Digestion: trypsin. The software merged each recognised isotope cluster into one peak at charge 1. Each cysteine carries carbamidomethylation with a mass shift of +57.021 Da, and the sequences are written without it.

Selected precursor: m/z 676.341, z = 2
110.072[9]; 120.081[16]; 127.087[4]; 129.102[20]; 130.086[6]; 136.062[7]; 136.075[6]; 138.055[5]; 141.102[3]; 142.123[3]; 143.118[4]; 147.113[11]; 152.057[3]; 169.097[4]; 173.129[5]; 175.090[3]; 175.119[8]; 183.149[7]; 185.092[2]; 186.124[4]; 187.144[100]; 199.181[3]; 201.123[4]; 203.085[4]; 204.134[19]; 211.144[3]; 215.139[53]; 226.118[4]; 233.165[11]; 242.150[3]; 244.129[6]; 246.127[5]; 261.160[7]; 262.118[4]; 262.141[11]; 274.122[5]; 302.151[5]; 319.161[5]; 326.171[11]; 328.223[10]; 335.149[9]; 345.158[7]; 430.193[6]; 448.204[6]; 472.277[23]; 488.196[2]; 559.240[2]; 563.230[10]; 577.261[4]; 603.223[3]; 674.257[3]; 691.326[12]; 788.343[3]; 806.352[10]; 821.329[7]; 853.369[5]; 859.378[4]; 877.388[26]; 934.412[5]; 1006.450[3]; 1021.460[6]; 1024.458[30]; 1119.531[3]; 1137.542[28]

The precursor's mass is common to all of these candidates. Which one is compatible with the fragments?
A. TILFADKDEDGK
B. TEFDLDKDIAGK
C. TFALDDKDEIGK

Option A.

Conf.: 99%
What each peak is: a2 at 187.14; b2 at 215.14; y9 at 1024.46; y10 at 1137.54; y8 at 877.39; y1-H2O at 129.10; y2 at 204.13; imm F at 120.08; y6 at 691.33; y1 at 147.11; internal LF-CO at 233.17; b3 at 328.22; y7 at 806.35; y5 at 563.23; internal LF at 261.16; y1-NH3 at 130.09; y4-H2O at 430.19; y4 at 448.20; internal DK at 244.13; y3 at 319.16; y2-H2O at 186.12; y8-H2O at 859.38; y9-H2O at 1006.45; y10-H2O at 1119.53; y7-H2O at 788.34; internal DKDE at 488.20